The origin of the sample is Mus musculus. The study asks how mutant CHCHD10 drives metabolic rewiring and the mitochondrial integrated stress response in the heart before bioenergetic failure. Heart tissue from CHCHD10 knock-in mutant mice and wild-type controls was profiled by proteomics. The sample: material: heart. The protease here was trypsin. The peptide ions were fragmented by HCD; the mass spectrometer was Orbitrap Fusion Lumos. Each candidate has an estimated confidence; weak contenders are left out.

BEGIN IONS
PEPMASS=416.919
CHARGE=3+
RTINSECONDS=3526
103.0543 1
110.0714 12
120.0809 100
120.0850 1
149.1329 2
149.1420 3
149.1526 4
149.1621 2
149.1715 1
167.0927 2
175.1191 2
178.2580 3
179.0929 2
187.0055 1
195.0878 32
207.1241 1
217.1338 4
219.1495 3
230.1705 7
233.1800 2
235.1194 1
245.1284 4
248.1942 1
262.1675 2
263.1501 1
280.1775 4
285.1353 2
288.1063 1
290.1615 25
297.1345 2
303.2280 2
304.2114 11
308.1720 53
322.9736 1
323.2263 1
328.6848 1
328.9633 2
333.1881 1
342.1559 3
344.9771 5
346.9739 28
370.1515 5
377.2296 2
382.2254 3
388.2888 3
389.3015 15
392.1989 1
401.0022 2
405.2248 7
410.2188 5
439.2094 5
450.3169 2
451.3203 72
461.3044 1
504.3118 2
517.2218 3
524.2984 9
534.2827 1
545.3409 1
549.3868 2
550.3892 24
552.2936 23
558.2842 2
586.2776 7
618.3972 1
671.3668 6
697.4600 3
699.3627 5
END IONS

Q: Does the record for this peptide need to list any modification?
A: Yes, specifically a TMTpro tag on K8.

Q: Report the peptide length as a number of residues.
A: A total of 8 residues.

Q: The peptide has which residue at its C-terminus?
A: Lysine, i.e. K.

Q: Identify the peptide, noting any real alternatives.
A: HGIPFFVK(+304.21) (near certain)

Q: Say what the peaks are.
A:
110.0714	imm H
120.0809	imm F
167.0927	a2
195.0878	b2
217.1338	int PF-CO
245.1284	int PF
280.1775	a3
290.1615	b3-H2O
308.1720	b3
377.2296	a4
392.1989	int PFF
405.2248	b4
451.3203	y1
524.2984	a5
534.2827	b5-H2O
550.3892	y2
552.2936	b5
671.3668	a6
697.4600	y3
699.3627	b6